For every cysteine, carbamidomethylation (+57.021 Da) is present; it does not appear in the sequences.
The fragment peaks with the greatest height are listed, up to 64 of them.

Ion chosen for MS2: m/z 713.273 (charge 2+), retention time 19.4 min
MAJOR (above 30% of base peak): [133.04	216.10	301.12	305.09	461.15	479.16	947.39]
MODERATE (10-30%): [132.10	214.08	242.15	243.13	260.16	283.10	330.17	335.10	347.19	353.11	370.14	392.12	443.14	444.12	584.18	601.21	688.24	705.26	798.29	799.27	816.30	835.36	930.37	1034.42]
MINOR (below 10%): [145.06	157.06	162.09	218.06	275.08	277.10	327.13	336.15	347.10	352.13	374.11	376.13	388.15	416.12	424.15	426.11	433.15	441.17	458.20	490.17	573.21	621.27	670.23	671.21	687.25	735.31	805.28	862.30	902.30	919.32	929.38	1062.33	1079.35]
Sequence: SGCSSPDNGGCSQL
Conf.: 99%
Modifications: only the fixed ones | Share of listed intensity explained: 65% | From protein: Pro-epidermal growth factor (EGF, P01133) | Termini: one end was not made by the enzyme
Peak assignments:
132.10: y1
260.16: y2
347.19: y3
621.27: y6
735.31: y7
947.39: y9
1034.42: y10
145.06: b2
305.09: b3
392.12: b4
479.16: b5
805.28: b8
862.30: b9
919.32: b10
1079.35: b11
242.15: y2-18
243.13: y2-17
330.17: y3-17
929.38: y9-18
930.37: y9-17
374.11: b4-18
461.15: b5-18
902.30: b10-17
1062.33: b11-17
277.10: a3
216.10: int. SQ
218.06: int. GC
275.08: int. GGC
327.13: int. PDN
335.10: int. CSS
376.13: int. CSQ
433.15: int. GCSQ
441.17: int. PDNGG
601.21: int. PDNGGC
133.04: imm. C(cam)

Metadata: The origin of the sample is Homo sapiens. Conditions of this sample: method: Orbitrap Fusion Lumos, chymotrypsin digest, EThcD. The peptides come from proteins digested with chymotrypsin. Fragmented by HCD.